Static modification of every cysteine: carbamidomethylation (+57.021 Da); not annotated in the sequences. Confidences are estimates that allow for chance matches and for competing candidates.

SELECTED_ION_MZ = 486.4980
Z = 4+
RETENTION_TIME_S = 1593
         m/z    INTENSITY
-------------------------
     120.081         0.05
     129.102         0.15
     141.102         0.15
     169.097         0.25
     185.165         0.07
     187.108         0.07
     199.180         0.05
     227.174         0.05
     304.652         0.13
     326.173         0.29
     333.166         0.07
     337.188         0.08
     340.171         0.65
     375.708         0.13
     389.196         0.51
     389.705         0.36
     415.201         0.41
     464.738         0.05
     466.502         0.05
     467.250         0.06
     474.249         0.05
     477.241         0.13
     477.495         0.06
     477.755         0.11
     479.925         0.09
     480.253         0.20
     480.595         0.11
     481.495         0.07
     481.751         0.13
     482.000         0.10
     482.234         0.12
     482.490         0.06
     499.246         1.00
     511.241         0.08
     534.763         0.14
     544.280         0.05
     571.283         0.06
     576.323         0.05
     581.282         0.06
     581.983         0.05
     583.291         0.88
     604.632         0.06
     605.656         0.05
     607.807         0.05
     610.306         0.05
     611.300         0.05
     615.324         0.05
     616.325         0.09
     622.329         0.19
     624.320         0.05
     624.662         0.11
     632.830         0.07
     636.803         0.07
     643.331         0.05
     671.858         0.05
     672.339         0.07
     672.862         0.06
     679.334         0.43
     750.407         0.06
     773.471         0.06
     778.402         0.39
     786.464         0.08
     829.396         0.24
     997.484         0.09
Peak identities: y7 = 829.396; y7++ = 415.201; y9 +PA = 997.484; y9++ = 499.246; y9+++ = 333.166; y10++ +A = 534.763; y11++ +P = 583.291; y11+++ = 389.196; y12++ +V = 632.830; b4 = 511.241; b5++ +P = 304.652; b6 +A = 679.334; b6++ = 340.171; b7 +V = 778.402; b7++ = 389.705; a7 = 750.407; parent-H2O++++ = 482.000; PA-CO internal = 141.102; PA internal = 169.097; PAPA internal = 337.188; imm F = 120.081
Match: PRPCPAVPAPAPGDTHFR
Probability: 0.90
Next best: none
PTMs: only the fixed ones
Formula: C86H131N27O23S
Calculated monoisotopic mass: 1941.9632 Da
Intensity explained: 63%
Backbone bonds with an ion: 7 of 17
Measured neutral mass: 1941.963 Da

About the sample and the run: Sample conditions: run type: standard. MS2 fragmentation method: HCD. Origin: chemical peptide synthesis.